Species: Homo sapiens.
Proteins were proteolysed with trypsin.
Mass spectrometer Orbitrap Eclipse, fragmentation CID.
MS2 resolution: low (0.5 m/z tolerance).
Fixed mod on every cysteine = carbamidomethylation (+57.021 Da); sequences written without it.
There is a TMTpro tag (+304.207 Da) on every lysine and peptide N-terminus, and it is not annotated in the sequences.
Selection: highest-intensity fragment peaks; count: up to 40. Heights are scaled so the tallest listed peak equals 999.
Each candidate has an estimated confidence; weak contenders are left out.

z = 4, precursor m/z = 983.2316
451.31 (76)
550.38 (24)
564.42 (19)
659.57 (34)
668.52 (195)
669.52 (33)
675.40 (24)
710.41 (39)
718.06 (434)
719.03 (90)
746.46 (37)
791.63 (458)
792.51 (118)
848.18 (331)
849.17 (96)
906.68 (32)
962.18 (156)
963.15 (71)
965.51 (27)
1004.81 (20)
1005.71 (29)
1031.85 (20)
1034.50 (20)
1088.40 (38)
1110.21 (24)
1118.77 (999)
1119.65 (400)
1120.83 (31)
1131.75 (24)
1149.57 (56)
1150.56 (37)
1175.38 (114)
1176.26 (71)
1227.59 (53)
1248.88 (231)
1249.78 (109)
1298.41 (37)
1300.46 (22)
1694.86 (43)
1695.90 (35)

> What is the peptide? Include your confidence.
VSALACGADWVFLPESPPEEGWEEQMCVK
Assignment confidence: 99%

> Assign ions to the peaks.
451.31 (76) [y1]
550.38 (24) [y2]
564.42 (19) [none]
659.57 (34) [none]
668.52 (195) [b10^2]
669.52 (33) [none]
675.40 (24) [b4]
710.41 (39) [y3]
718.06 (434) [b11^2]
719.03 (90) [none]
746.46 (37) [b5]
791.63 (458) [b12^2]
792.51 (118) [none]
848.18 (331) [b13^2]
849.17 (96) [none]
906.68 (32) [b6]
962.18 (156) [y13^2]
963.15 (71) [none]
965.51 (27) [none]
1004.81 (20) [none]
1005.71 (29) [y14^2]
1031.85 (20) [none]
1034.50 (20) [b8]
1088.40 (38) [none]
1110.21 (24) [none]
1118.77 (999) [y16^2]
1119.65 (400) [none]
1120.83 (31) [none]
1131.75 (24) [none]
1149.57 (56) [b9]
1150.56 (37) [b9 iso1]
1175.38 (114) [y17^2]
1176.26 (71) [none]
1227.59 (53) [y7]
1248.88 (231) [y18^2]
1249.78 (109) [none]
1298.41 (37) [y19^2]
1300.46 (22) [none]
1694.86 (43) [b13]
1695.90 (35) [b13 iso1]